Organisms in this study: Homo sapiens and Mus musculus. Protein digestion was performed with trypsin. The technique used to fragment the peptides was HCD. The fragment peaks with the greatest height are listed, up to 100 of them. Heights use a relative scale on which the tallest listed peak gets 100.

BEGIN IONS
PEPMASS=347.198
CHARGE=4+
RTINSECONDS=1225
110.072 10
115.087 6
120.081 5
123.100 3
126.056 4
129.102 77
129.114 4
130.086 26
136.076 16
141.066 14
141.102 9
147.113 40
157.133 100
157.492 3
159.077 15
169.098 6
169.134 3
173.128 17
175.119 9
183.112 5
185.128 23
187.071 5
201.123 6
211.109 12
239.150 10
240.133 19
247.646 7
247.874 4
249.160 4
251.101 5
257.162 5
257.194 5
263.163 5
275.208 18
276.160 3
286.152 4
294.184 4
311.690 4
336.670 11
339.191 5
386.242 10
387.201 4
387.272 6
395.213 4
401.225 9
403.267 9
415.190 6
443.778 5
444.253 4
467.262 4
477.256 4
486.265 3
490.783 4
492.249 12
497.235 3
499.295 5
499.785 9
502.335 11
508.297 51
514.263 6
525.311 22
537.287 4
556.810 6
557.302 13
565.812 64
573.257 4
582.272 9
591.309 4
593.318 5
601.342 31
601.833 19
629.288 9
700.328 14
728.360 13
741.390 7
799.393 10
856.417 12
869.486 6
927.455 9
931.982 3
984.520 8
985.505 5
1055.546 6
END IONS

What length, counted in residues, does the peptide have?
Length: 12 residues.

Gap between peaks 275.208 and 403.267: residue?
Gap of 128.059 observed, consistent with residue mass 128.059 for glutamine (Q).

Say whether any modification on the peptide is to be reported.
Negative.

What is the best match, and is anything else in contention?
  ALADEREVVQKK [firm]

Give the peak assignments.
{"129.102": "y1-H2O", "129.114": "imm(R)", "130.086": "y1-NH3", "147.113": "y1", "157.133": "a2", "159.077": "int(AD-CO)", "185.128": "b2", "187.071": "int(AD)", "257.162": "int(QK)", "275.208": "y2", "286.152": "int(ER)", "386.242": "y3-NH3", "401.225": "y10^3", "403.267": "y3", "443.778": "y7^2", "499.295": "y8-H2O^2", "499.785": "y8-NH3^2", "502.335": "y4", "508.297": "y8^2", "514.263": "int(EREV)", "556.810": "y9-H2O^2", "557.302": "y9-NH3^2", "565.812": "y9^2"}

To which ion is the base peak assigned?
The peak at m/z 157.133 belongs to a2, i.e. the first 2 residues (AL), charge 1+, minus CO.

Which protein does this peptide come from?
Spectrin beta chain, erythrocytic (SPTB, P11277, Homo sapiens), residues 47 to 58; the same sequence is also encoded elsewhere (other genes: 1).

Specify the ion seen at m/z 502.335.
m/z 502.335: y4, the last 4 residues (VQKK), charge 1+.

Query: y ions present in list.
y1, y2, y3, y4, y7, y8, y9 and y10.